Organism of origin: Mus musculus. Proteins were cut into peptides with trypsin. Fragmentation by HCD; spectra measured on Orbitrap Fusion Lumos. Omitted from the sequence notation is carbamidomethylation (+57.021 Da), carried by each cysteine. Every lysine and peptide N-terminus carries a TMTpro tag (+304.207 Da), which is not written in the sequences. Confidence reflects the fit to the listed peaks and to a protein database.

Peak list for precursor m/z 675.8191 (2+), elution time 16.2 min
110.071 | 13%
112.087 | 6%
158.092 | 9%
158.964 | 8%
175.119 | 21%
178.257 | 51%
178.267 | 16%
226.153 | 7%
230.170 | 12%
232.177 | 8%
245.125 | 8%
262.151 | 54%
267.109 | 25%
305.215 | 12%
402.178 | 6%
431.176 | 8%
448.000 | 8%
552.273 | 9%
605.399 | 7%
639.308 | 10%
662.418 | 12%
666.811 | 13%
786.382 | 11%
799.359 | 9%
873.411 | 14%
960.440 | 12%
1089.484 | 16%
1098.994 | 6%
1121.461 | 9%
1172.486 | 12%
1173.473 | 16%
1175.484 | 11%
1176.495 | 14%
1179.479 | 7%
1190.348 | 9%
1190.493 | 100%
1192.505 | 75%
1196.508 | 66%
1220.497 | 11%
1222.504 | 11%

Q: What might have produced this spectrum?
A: SCSFSSESR
P(correct): 0.99

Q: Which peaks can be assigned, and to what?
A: 112.09 -> imm R-NH3; 158.09 -> y1-NH3; 175.12 -> y1; 245.13 -> y2-NH3; 262.15 -> y2; 305.22 -> tag ion; 552.27 -> b2; 639.31 -> b3; 666.81 -> p-H2O^2; 786.38 -> b4; 799.36 -> y7; 873.41 -> b5; 960.44 -> b6; 1089.48 -> b7

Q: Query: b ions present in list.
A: b2, b3, b4, b5, b6 and b7.

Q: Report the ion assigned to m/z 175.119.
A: m/z 175.119 represents y1, namely the last residue (R), charge 1+.